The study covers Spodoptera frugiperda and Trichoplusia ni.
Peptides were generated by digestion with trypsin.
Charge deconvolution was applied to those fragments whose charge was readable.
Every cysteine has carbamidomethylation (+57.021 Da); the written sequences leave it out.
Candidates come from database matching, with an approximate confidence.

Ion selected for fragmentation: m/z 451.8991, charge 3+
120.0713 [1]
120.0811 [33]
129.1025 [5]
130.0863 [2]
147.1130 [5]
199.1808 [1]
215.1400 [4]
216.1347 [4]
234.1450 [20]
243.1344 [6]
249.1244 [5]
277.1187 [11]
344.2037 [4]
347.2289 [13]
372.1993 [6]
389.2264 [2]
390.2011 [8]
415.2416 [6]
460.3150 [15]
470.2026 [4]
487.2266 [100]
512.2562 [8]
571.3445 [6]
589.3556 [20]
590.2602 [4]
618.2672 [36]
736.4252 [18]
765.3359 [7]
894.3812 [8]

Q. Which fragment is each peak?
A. 147.1130: y1 +K, 234.1450: y2 +S, 347.2289: y3 +L, 460.3150: y4 +L, 589.3556: y5 +E, 736.4252: y6 +F, 372.1993: b4, 487.2266: b5 +D, 618.2672: b6 +M, 765.3359: b7 +F, 894.3812: b8 +E, 129.1025: y1-H2O, 130.0863: y1-NH3, 216.1347: y2-H2O, 571.3445: y5-H2O, 470.2026: b5-NH3, 344.2037: a4, 215.1400: EL-CO internal, 243.1344: EL internal, 249.1244: FE-CO internal, 277.1187: FE internal, 390.2011: FEL internal, 120.0811: imm. F

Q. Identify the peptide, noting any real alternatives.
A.
#1 RGSADMFELLSK (99%)

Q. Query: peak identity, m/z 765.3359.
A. m/z 765.3359 is labelled b7, which refers to the first 7 residues (RGSADMF), charge 1+.